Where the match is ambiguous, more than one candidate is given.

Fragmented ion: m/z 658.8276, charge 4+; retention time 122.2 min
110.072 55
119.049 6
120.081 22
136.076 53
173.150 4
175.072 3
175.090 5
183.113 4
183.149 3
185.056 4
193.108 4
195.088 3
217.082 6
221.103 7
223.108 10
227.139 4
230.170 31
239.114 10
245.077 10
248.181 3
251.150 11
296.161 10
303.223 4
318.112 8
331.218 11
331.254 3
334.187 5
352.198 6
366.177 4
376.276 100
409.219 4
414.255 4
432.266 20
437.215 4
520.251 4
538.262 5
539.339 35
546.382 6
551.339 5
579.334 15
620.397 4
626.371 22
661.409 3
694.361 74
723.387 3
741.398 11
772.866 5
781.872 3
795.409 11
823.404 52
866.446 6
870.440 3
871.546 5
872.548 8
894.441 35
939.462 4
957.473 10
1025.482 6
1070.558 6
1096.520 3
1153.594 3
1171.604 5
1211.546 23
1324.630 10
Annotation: imm(H) (110.072), imm(F) (120.081), imm(Y) (136.076), int(SE) (217.082), int(HT-H2O) (221.103), intact tag (230.170), int(HT) (239.114), int(DE) (245.077), int(LH) (251.150), a1 (303.223), int(MAD) (318.112), b1 (331.218), int(LHT-H2O) (334.187), int(LHT) (352.198), int(DLH) (366.177), y1 (376.276), b2-H2O (414.255), b2 (432.266), int(ADLH) (437.215), y2 (539.339), a3 (551.339), b3 (579.334), y3 (626.371), b4 (694.361), y4-H2O (723.387), y4 (741.398), b12-H2O++ (772.866), b12++ (781.872), y12-H2O++ (795.409), b5 (823.404), a6 (866.446), y5 (870.440), b6 (894.441), y6-H2O (939.462), y6 (957.473), b7 (1025.482), y7 (1070.558), b8 (1096.520), y8-H2O (1153.594), y8 (1171.604), b9 (1211.546), b10 (1324.630)
Putative IDs:
#1 [+229.1629]-TTFDEAMADLHTLSEDSYK[+229.1629] (near certain, 99%)
PTMs: a TMT 6/10/11-plex tag on the N-terminus and a TMT 6/10/11-plex tag on K19; Elemental formula: C109[13C]8H180N24[15N]2O40S; Share of listed intensity explained: 87%; Cleavages seen: 18 of 18; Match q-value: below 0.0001; Taxon: Homo sapiens; Observed mass: 2631.281 Da

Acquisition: The biological source of the sample is Homo sapiens. Sample conditions: run type: fraction series; material: cells; fraction: 4. Protease used: trypsin. Acquisition: HCD on Q Exactive HF.